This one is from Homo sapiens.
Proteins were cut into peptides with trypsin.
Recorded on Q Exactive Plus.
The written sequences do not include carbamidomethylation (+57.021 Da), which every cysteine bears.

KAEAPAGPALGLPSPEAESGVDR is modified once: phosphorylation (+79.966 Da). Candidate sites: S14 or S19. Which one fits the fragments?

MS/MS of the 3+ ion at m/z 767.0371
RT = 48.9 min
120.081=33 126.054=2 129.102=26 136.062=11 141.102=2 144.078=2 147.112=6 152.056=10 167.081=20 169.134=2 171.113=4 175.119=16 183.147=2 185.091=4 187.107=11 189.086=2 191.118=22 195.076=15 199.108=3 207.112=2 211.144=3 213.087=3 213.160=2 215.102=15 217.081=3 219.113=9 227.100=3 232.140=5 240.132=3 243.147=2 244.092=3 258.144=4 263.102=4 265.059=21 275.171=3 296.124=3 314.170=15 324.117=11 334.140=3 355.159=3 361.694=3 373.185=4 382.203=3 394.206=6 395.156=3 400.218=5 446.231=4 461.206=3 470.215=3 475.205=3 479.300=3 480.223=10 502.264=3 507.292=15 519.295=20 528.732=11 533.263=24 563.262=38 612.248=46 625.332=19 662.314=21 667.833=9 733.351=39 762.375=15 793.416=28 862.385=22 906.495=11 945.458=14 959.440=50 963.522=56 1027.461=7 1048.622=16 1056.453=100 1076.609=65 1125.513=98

What is seen for y5 at 533.263, y7 at 733.351 and y9 at 959.440 fits S14 and does not fit S19. Answer: S14 (KAEAPAGPALGLPS[+79.9663]PEAESGVDR).

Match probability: 0.99
Peaks accounted for:
* 171.113 = int(LG)
* 175.119 = y1
* 183.147 = int(LP-CO)
* 187.107 = int(VD-CO)
* 189.086 = int(ES-CO)
* 199.108 = int(PE-CO)
* 211.144 = int(LP)
* 215.102 = int(VD)
* 217.081 = int(ES)
* 227.100 = int(PE)
* 240.132 = b5-H2O^2+
* 265.059 = int(PS[+79.9663])
* 361.694 = b8^2+
* 382.203 = b4-H2O
* 394.206 = int(PAGPA)
* 400.218 = b4
* 446.231 = y4
* 480.223 = y9^2+
* 507.292 = int(PAGPAL)
* 533.263 = y5
* 563.262 = y11-H3PO4^2+
* 612.248 = y11^2+
* 625.332 = b7
* 662.314 = y6
* 733.351 = y7
* 793.416 = b9
* 862.385 = y8
* 906.495 = b10
* 959.440 = y9
* 963.522 = b11
* 1076.609 = b12
* 1125.513 = y11-H3PO4